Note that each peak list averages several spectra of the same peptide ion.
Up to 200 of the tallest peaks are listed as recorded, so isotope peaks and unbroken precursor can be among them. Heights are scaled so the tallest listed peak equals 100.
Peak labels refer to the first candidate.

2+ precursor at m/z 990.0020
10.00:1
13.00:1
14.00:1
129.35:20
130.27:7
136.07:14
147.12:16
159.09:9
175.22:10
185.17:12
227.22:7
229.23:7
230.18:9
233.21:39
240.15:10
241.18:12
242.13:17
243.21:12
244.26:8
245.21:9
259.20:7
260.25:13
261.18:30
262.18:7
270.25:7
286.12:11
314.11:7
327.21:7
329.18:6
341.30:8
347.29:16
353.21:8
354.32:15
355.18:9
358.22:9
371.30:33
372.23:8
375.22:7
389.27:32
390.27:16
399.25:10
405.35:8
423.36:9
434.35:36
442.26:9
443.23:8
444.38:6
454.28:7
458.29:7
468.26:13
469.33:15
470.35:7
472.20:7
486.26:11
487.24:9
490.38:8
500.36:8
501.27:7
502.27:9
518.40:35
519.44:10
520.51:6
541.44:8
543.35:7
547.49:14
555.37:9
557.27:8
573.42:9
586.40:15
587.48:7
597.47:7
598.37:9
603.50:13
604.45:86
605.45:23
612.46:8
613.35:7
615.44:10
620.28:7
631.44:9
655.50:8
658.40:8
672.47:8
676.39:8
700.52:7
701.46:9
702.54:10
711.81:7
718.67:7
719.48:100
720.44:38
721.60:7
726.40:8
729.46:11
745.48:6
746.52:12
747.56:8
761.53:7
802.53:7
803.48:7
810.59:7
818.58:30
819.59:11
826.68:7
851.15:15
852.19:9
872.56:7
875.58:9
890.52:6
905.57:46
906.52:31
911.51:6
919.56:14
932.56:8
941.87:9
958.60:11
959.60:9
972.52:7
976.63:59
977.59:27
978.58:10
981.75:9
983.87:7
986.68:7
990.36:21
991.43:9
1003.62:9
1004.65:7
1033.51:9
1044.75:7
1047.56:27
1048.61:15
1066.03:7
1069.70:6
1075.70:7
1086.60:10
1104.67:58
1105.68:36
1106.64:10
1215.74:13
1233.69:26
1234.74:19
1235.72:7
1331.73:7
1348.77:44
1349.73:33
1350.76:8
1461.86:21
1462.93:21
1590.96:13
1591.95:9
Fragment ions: 147.12 [y1 +K]; 260.25 [y2 +L]; 347.29 [y3 +S]; 434.35 [y4 +S]; 547.49 [y5 +I]; 604.45 [y6 +G]; 719.48 [y7 +N(+0.98)]; 818.58 [y8 +V]; 905.57 [y9 +S]; 976.63 [y10 +A]; 1047.56 [y11 +A]; 1104.67 [y12 +G]; 1233.69 [y13 +E]; 1348.77 [y14 +D]; 1461.86 [y15 +L]; 1590.96 [y16 +E]; 261.18 [b2 +FL]; 389.27 [b3 +Q]; 518.40 [b4 +E]; 631.44 [b5 +L]; 746.52 [b6 +D]; 875.58 [b7 +E]; 932.56 [b8 +G]; 1003.62 [b9 +A]; 586.40 [y6-18]; 701.46 [y7-18]; 958.60 [y10-18]; 1215.74 [y13-18]; 1331.73 [y14-17]; 371.30 [b3-18]; 500.36 [b4-18]; 729.46 [b6-17]; 233.21 [a2]; 490.38 [a4]; 603.50 [a5]; 519.44 [b4 13C]; 605.45 [y6 13C]; 720.44 [y7 13C]; 819.59 [y8 13C]; 906.52 [y9 13C]; 977.59 [y10 13C]; 1004.65 [b9 13C]; 1048.61 [y11 13C]; 1105.68 [y12 13C]; 1234.74 [y13 13C]; 1349.73 [y14 13C]; 1462.93 [y15 13C]; 1591.95 [y16 13C]
Candidate: FLQELDEGAASVN(+0.98)GISSLK 99%
Mods: deamidation on N13 | Formula: C86H139N21O32 | Theoretical neutral mass: 1977.9895 Da | Bonds covered: 17 of 18 | Order not fixed by the main ion series: F1-L2

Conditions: The sample was prepared from Zea mays. Precursors were fragmented using HCD. Low-resolution MS/MS; allow 0.5 m/z on fragment masses.